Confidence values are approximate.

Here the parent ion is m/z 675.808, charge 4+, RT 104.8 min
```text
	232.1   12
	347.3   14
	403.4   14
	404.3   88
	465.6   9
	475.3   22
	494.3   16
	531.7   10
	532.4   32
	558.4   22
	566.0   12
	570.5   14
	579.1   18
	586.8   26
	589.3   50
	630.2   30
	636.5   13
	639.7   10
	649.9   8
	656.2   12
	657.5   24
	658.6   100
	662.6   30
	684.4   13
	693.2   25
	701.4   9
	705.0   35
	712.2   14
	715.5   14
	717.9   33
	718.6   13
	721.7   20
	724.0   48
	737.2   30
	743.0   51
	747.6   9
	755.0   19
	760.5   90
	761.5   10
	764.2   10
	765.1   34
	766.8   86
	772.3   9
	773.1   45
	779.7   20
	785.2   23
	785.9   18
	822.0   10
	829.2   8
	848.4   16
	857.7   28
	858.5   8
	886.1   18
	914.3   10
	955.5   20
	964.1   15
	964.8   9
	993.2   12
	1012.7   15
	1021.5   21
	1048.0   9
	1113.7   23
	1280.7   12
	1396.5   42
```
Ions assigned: {"y2": 232.1, "y3": 347.3, "y4": 404.3, "y5": 475.3, "y6": 532.4, "y7": 589.3, "y15++": 558.4, "y16++": 586.8, "y18++": 658.6, "y19++": 715.5, "y20++": 773.1, "b7": 701.4, "b16++": 721.7, "b17++": 765.1, "b19++": 822.0, "b20++": 857.7, "b21++": 886.1, "b23++": 964.1, "b28++": 1113.7, "b7-NH3": 684.4, "b20-H2O++": 848.4, "b6 or y17++": 630.2}
Best match: GWNTGNAGGGNGLDLGSGGAGGVGGAGGAGN(deam)GR (98%)
Mods: deamidation on N31 | Chemical formula: C107H166N40O43 | Theoretical neutral mass: 2699.2032 Da | Share of listed intensity explained: 42% | Cleavages seen: 17 of 32 | Protein match: Spider silk-constituting element SpiCE-NMi1 (SpiCE-NMi1, A0A8X6WI55) | Species: Trichonephila clavipes

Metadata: The sample under study is from Trichonephila clavipes. The proteins underwent trypsin digestion. Instrument of acquisition: LTQ Orbitrap. The fragment scans are low resolution (about ±0.5 m/z).